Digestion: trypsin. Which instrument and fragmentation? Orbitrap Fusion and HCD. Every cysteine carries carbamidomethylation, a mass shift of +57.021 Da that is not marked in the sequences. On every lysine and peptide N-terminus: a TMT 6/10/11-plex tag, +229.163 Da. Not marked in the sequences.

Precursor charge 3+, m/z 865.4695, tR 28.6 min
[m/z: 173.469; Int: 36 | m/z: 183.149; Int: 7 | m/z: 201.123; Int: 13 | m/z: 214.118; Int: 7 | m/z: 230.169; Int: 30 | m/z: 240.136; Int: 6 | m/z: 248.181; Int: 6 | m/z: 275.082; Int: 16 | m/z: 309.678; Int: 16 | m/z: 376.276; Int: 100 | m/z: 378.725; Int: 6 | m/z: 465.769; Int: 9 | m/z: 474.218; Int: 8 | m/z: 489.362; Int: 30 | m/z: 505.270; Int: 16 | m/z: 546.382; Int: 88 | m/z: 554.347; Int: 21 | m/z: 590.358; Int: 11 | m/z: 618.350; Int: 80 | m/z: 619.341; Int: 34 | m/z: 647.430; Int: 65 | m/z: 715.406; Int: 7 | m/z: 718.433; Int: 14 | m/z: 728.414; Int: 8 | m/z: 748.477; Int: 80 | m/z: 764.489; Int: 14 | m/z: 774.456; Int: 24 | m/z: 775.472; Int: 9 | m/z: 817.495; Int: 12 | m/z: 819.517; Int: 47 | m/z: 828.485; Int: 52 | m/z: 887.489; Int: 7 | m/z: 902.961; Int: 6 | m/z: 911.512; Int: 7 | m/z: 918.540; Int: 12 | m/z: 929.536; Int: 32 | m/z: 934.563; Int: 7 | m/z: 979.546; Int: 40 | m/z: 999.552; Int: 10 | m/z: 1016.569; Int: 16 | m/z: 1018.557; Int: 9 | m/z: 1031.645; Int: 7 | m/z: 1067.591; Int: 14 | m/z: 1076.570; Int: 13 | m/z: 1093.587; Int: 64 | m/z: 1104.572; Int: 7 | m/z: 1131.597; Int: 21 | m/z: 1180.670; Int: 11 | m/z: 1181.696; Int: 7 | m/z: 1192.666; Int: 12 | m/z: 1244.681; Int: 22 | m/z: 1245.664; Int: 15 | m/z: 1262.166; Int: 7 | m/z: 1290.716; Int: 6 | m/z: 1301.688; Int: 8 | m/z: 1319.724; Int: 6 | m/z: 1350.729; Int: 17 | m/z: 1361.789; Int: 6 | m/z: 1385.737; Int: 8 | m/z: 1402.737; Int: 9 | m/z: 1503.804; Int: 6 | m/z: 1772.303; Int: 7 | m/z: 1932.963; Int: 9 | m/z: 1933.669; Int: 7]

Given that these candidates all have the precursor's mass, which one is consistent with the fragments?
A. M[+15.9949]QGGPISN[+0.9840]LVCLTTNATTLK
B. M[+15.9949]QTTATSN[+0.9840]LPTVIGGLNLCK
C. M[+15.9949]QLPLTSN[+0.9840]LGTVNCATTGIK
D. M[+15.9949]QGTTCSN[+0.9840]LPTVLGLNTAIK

Answer: C
How many b and y ions does each candidate match? 3 for A, 2 for B, 20 for C and 3 for D.

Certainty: 99%
Peaks accounted for: y1 (376.276) | y2 (489.362) | y3 (546.382) | y4 (647.430) | y5 (748.477) | y6 (819.517) | y7 (979.546) | y8 (1093.587) | y9 (1192.666) | y11 (1350.729) | b2 (505.270) | b3 (618.350) | b4 (715.406) | b5 (828.485) | b6 (929.536) | b7 (1016.569) | b8 (1131.597) | b9 (1244.681) | b10 (1301.688) | b11 (1402.737) | y8-NH3 (1076.570) | b3-CH4SO (554.347) | b5-CH4SO (764.489) | b7-NH3 (999.552) | b8-CH4SO (1067.591) | b11-NH3 (1385.737) | a3 (590.358) | internal TV (201.123) | internal VN (214.118) | internal NC (275.082) | intact tag (230.169)